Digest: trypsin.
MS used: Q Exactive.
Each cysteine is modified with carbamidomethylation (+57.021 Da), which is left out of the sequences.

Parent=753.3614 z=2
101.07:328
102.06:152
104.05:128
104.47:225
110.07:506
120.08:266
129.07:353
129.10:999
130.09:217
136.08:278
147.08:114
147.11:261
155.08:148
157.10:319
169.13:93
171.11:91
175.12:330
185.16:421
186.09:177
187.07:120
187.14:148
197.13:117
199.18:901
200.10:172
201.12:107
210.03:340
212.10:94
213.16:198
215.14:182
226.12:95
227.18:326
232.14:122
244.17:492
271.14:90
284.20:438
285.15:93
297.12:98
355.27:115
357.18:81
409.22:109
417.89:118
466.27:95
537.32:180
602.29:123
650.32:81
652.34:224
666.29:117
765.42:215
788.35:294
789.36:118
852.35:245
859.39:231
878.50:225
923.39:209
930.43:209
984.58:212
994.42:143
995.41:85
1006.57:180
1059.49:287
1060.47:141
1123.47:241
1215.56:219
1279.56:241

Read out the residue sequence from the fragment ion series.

With m/z 753.3614 and charge 2+, the precursor has a neutral mass of 1504.708 Da.

For the y series, read from the C-terminus and start from water plus a proton (19.018):
y1 175.12: +156.10 = R
y2 232.14: +57.02 = G
y(n) 666.29: +434.15 = a gap, left open
y(n) 852.35: +186.06 = perhaps W, or A + D, or E + G (order unknown)
y(n) 923.39: +71.04 = A
y(n) 994.42: +71.03 = A
y(n) 1123.47: +129.05 = E
y(n) 1279.56: +156.09 = perhaps R, or G + V (order unknown)
MH+ - last y ion: 226.16 = a mass that would fit L/I + L/I

b ladder from the N-terminus, baseline proton = 1.007:
b2 227.18: +226.17 = a mass that would fit L/I + L/I
b3 284.20: +57.02 = G

Across the two ladders, b 284.20 to the complement of y 1123.47: 99.05 = V

These steps get as far as [226.17]GVEAA[186.06][434.15]GR, leaving the gaps open.

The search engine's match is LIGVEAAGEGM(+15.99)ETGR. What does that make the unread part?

226.17: LI, 226.168 by calculation
186.06: GE, 186.064 by calculation
434.15: GM(+15.99)ET, 434.147 by calculation
Total: 1504.719 Da calculated, 1504.708 Da from the precursor.

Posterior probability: 90%
What each peak is:
y(1) 175.12
y(2) 232.14
y(6) 666.29
y(8) 852.35
y(9) 923.39
y(10) 994.42
y(11) 1123.47
y(13) 1279.56
b(2) 227.18
b(3) 284.20
y(6)-CH4SO 602.29
y(8)-CH4SO 788.35
y(9)-CH4SO 859.39
y(10)-CH4SO 930.43
y(13)-CH4SO 1215.56
a(2) 199.18
int(GVEA) 357.18
imm E 102.06
imm M 104.05
Probable co-eluting peptide: AGADGQQLLDAYRK, 2+, precursor 753.39. Ions: b(2) 129.07, y(1) 147.11, b(3) 200.10, y(4) 537.32, y(5) 652.34, y(6) 765.42, y(8) 1006.57